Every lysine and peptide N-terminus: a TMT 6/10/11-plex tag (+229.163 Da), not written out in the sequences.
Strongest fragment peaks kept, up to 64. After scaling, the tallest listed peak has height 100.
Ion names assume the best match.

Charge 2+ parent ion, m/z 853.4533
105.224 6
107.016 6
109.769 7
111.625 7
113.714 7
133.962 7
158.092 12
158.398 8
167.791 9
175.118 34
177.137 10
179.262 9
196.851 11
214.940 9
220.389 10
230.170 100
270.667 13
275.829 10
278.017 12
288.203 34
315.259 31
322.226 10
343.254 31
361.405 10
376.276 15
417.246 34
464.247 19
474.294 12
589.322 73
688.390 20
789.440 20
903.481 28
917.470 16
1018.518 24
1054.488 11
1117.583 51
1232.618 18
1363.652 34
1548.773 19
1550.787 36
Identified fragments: 175.12 (y1 +R), 288.20 (y2 +L), 417.25 (y3 +E), 917.47 (y9), 1018.52 (y10 +T), 1117.58 (y11 +V), 1232.62 (y12 +D), 1363.65 (y13 +M), 343.25 (b1 +L), 474.29 (b2 +M), 589.32 (b3 +D), 688.39 (b4 +V), 789.44 (b5 +T), 903.48 (b7 +GG), 158.09 (y1-NH3), 315.26 (a1), 230.17 (intact tag)
Candidates:
  LMDVTGGLGTDELR (confidence 0.99)
Modifications: only the fixed ones | Elemental formula: C69[13C]4H125N18[15N]O25S | Calculated monoisotopic mass: 1704.8919 Da | Explained intensity: 69% | Cleavages seen: 9 of 13 | Source protein: LAS1 like ribosome biosis factor (LAS1L, A0A8C0Z359) | Location: 99-112 | Protein's organism: Canis lupus | Observed mass: 1704.892 Da | Residues whose order the peaks leave open: L8-D11

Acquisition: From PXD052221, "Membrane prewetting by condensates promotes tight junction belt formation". Sampled organism(s): Canis lupus familiaris. Proteins were cut into peptides with trypsin. Mass spectrometer used: Orbitrap Fusion Lumos.